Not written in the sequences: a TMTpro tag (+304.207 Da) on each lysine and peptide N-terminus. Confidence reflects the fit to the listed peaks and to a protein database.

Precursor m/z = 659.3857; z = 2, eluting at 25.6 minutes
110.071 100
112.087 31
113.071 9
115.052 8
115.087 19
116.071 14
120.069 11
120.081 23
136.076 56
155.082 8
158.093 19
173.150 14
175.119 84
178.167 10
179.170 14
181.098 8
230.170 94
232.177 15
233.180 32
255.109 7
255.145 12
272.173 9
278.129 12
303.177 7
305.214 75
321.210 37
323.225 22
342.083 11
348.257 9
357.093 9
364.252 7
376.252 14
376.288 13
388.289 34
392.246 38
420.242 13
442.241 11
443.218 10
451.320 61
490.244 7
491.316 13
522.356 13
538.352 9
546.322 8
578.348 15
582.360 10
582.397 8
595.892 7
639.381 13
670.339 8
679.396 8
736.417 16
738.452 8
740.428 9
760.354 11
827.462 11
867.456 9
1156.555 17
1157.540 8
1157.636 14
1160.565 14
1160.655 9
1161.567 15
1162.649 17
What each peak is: tag ion (305.21) | a1 (364.25) | b1 (392.25) | y1 (451.32) | b2 (491.32) | b3 (578.35) | y2 (582.36) | y3 (639.38) | b4 (679.40) | b5 (736.42) | y4 (740.43) | y5 (827.46) | b6 (867.46)
Candidate: SVSTGMK
Conf.: 99%
Other possibilities: none close
Chemical formula: C44[13C]14H102N10[15N]4O17S | Calculated mass: 1316.7619 Da | Explained intensity: 23% | Bond coverage: 6 of 6 | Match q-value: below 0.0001 | Protein match: AT-rich interactive domain-containing protein 4B (ARID4B, Q4LE39)

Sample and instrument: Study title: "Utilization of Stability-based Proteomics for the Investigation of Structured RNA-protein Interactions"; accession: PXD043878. The sample was sourced from Homo sapiens. Experimental condition: strain: LNCaP; material: nuclear lysate. The peptides result from digestion with trypsin. MS/MS on Orbitrap Exploris 480, fragmentation by HCD.